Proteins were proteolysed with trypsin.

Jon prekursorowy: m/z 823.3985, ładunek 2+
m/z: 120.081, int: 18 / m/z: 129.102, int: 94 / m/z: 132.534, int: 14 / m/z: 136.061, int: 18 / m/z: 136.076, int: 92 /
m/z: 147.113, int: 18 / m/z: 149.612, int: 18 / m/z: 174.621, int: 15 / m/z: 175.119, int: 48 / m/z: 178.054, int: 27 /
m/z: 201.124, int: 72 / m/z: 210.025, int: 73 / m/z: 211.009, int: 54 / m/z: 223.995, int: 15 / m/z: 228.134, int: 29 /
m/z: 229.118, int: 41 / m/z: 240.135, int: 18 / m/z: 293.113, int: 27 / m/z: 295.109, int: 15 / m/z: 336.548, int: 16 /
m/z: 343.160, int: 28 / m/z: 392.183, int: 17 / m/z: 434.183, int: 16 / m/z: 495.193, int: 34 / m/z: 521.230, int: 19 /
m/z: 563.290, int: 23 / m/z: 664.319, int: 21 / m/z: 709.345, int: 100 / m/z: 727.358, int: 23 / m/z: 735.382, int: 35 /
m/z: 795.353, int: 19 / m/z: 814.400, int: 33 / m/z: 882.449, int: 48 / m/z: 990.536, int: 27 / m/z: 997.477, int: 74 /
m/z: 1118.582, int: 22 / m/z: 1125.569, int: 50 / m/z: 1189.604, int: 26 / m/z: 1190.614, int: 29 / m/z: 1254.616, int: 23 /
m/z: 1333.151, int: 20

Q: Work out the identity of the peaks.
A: 175.119 = y1; 735.382 = y6; 882.449 = y7; 997.477 = y8; 1125.569 = y9; 563.290 = y9^2; 1254.616 = y10; 709.345 = y11^2; 229.118 = b2; 392.183 = b3; 521.230 = b4; 201.124 = a2; 814.400 = precursor-H2O^2; 293.113 = int YE; 120.081 = imm F; 136.076 = imm Y

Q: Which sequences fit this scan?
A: DIYEKDFEKTMAR [very high]

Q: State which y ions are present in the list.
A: y1, y6, y7, y8, y9, y10 and y11.

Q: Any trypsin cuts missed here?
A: Yes, 2: after K5 and K9.

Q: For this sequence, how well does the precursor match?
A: m/z (calc) = 823.3982; error = +0.4 ppm.

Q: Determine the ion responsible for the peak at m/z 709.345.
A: m/z 709.345 is y11^2: the last 11 residues (YEKDFEKTMAR), charge 2+.